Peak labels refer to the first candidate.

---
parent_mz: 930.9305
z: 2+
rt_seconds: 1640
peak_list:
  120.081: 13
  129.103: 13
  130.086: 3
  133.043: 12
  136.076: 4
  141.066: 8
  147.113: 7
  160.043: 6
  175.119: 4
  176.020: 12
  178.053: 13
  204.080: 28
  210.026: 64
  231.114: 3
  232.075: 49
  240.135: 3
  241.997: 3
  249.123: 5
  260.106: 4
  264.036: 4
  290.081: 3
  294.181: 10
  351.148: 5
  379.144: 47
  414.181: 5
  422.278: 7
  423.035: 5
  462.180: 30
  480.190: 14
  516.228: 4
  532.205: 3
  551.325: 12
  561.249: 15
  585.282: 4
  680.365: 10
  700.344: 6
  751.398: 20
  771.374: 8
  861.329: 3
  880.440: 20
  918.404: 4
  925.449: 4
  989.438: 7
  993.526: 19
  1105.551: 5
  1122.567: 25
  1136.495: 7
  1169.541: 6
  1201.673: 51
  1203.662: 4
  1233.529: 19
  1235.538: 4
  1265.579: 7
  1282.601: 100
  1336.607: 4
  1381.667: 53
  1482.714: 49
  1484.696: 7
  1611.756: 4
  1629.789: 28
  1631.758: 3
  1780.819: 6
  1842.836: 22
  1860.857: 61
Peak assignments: y1 +K 147.113, y2 +F 294.181, y3 +K 422.278, y4 +E 551.325, y5 +E 680.365, y6 +A 751.398, y7 +E 880.440, y8 +L 993.526, y9 +E 1122.567, y10 +C[+57.0215] 1282.601, y11 +V 1381.667, y12 +T 1482.714, y13 +F 1629.789, b2 +C[+57.0215]A 232.075, b3 +F 379.144, b4 +T 480.190, y1-H2O 129.103, y1-NH3 130.086, y9-NH3 1105.551, y10-NH3 1265.579, b4-H2O 462.180, b5-H2O 561.249, a1 133.043, a2 204.080, a3 351.148, prec 1860.857, int(FT-H2O) 231.114, int(FT) 249.123, int(VC[+57.0215]) 260.106, int(C[+57.0215]E) 290.081, int(C[+57.0215]ELE) 532.205, F immonium 120.081
Candidate: C[+57.0215]AFTVC[+57.0215]ELEAEEKFK (near certain)
PTMs: carbamidomethylation on C1 and carbamidomethylation on C6
Formula: C81H125N19O27S2
Precursor error: +1.7 ppm
Matched intensity: 69%
From protein: Choice-of-anchor A domain-containing protein (ACA1_164810, L8GRM4)
Organism: Acanthamoeba castellanii
Observed mass: 1859.846 Da

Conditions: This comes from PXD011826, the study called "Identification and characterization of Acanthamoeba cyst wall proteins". This one is from Acanthamoeba castellanii str. Neff. Recorded for this sample: strain: Neff; material: purified mature cyst walls. enzyme=trypsin.